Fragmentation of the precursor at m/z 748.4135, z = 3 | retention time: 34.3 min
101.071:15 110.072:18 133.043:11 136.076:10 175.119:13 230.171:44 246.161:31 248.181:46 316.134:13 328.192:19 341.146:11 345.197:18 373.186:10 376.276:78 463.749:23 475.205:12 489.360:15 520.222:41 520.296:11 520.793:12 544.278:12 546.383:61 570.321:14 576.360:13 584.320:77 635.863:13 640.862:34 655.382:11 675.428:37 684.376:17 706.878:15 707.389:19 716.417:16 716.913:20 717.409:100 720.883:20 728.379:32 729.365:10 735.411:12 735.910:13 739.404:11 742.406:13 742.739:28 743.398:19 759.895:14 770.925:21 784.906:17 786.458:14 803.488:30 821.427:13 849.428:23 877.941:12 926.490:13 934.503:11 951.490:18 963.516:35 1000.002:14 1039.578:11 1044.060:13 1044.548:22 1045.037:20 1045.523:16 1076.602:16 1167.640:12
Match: [+229.1629]-RPGDAAELQLC[+57.0215]QEGIK[+229.1629]
Posterior probability: 0.99
Mods: a TMT 6/10/11-plex tag on the N-terminus, carbamidomethylation on C11 and a TMT 6/10/11-plex tag on K16 | Molecular formula: C90[13C]8H165N25[15N]2O30S | Calculated mass: 2242.2145 Da | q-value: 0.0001 | Protein: HEAT repeat containing 5A (Heatr5a, A0ABK0LG41) | Protein positions: 1922-1937 | Organism: Rattus norvegicus | Precursor neutral mass: 2242.219 Da
Fragment annotation: 376.276 is y1 | 584.320 is b9^2 | 546.383 is y3 | 230.171 is whole tag | 675.428 is y4 | 963.516 is y6 | 640.862 is b10^2 | 803.488 is y5 | 742.739 is precursor-NH3^3 | 849.428 is b13^2 | 463.749 is b7^2 | 720.883 is b11^2 | 328.192 is b4^2 | 784.906 is b12^2 | 1076.602 is y7 | 489.360 is y2 | 101.071 is Q immonium | 786.458 is y5-NH3 | 926.490 is b7 | 742.406 is precursor-H2O^3 | 1167.640 is b9 | 877.941 is b14^2 | 520.793 is b8^2 M+1 | 655.382 is b4 | 341.146 is internal-PGDA | 133.043 is C(cam) immonium | 1039.578 is b8 | 520.296 is b8^2

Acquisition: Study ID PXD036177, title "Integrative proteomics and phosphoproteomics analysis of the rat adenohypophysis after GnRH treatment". The sample material stems from Rattus norvegicus. The sample was digested using trypsin. MS2 spectra: HCD, acquired on Q Exactive HF.